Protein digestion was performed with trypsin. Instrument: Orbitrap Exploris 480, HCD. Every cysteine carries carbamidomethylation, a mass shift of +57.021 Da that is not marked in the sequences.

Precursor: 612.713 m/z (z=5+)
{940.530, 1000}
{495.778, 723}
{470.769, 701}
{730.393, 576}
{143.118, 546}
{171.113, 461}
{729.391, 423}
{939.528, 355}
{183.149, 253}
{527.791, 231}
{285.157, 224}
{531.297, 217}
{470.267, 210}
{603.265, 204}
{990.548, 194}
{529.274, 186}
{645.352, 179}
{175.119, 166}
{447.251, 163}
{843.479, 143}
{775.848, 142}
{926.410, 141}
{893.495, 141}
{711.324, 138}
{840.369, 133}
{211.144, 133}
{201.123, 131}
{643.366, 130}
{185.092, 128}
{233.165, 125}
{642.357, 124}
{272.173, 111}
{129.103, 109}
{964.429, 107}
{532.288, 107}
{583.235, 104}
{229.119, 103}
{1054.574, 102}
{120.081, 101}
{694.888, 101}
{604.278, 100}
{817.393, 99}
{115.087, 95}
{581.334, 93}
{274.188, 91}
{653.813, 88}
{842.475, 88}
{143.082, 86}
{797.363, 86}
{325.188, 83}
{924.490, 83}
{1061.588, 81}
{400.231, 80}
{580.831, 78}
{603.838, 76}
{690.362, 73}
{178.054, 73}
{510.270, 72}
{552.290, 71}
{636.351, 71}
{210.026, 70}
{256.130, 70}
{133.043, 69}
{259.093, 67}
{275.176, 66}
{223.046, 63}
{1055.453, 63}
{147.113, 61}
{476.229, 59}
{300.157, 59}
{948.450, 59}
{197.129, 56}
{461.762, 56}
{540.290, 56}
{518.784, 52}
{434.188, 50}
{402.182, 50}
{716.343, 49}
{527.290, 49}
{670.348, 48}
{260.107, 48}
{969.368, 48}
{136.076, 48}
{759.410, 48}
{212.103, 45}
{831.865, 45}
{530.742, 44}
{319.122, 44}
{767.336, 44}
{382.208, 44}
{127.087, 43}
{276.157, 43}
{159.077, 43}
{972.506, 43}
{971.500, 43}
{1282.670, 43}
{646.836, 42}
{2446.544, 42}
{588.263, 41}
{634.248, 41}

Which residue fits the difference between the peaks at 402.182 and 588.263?
Taking the difference yields 186.081, in agreement with tryptophan (W), residue mass 186.079.

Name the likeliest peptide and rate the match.
AAVCWEAGKPLVMEEVEVAPPQKHEVR
Confidence: near certain

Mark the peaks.
175.119 -> y1, 274.188 -> y2, 540.290 -> y4, 893.495 -> y7, 447.251 -> y7^2, 990.548 -> y8, 495.778 -> y8^2, 1061.588 -> y9, 531.297 -> y9^2, 580.831 -> y10^2, 645.352 -> y11^2, 694.888 -> y12^2, 759.410 -> y13^2, 143.082 -> b2, 402.182 -> b4, 588.263 -> b5, 1282.670 -> b12, 636.351 -> y11-H2O^2, 115.087 -> a2, 133.043 -> Imm-C(cam), 581.334 -> y10^2 13C
Apparently also in the isolation window: GLNPISIEQPR/2 at m/z 612.34, with 171.113 -> b2, 272.173 -> y2, 285.157 -> b3, 382.208 -> b4, 400.231 -> y3, 529.274 -> y4, 642.357 -> y5, 729.391 -> y6, 842.475 -> y7, 939.528 -> y8